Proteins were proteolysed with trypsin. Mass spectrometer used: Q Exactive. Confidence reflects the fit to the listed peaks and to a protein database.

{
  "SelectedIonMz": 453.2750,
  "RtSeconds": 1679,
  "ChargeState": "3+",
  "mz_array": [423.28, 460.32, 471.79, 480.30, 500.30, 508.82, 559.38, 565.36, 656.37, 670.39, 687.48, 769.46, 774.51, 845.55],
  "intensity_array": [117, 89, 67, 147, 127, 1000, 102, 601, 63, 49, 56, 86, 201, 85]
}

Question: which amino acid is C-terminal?
Lysine [K].

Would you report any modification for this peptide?
None to report.

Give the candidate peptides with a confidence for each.
EVLGNASKVVLTK, 0.99

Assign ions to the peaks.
{"508.82": "y10^2", "565.36": "y11^2", "774.51": "y7", "480.30": "y9^2", "500.30": "y10-NH3^2", "423.28": "y8^2", "559.38": "y5", "460.32": "y4", "845.55": "y8", "471.79": "y9-NH3^2", "687.48": "y6"}

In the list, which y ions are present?
y4, y5, y6, y7, y8, y9, y10 and y11.

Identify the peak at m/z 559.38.
m/z 559.38 is y5: the last 5 residues (VVLTK), charge 1+.

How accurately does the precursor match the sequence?
The theoretical m/z is 453.2732, which gives an error of +4.0 ppm.